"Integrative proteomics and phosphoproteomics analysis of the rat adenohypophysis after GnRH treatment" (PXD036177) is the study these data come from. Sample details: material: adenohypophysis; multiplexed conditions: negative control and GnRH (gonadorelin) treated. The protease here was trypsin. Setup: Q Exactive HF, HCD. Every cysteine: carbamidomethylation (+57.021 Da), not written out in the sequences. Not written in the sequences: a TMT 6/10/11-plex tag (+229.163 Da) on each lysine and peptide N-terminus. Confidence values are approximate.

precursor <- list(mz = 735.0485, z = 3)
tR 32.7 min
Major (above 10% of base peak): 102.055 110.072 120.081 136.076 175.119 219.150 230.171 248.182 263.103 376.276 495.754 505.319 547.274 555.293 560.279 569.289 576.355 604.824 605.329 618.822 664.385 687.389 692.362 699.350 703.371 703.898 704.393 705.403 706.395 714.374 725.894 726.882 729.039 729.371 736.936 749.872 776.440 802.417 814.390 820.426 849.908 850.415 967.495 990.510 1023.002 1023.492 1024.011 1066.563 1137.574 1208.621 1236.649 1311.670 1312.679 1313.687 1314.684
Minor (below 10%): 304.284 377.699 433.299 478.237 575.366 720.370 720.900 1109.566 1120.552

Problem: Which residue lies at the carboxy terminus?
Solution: Lysine, symbol K.

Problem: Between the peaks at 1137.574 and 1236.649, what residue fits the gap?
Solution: Subtraction gives 99.075, which matches the residue mass of valine (V) (99.068).

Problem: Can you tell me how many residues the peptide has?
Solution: Residue count: 14.

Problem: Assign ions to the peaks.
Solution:
376.276 → y(1)
505.319 → y(2)
576.355 → y(3)
705.403 → y(4)
820.426 → y(5)
967.495 → y(6)
1066.563 → y(7)
1314.684 → y(9)
802.417 → b(4)
990.510 → b(6)
495.754 → b(6)++
1137.574 → b(7)
569.289 → b(7)++
1236.649 → b(8)
618.822 → b(8)++
692.362 → b(9)++
749.872 → b(10)++
814.390 → b(11)++
849.908 → b(12)++
687.389 → y(4)-H2O
1120.552 → b(7)-NH3
560.279 → b(7)-H2O++
729.039 → precursor-H2O+++
729.371 → precursor-NH3+++
263.103 → int FD
102.055 → Imm-E
120.081 → Imm-F
230.171 → intact tag
850.415 → b(12)++ iso1

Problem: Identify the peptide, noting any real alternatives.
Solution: RCQQSTFVFDEAEK
Match probability: 99%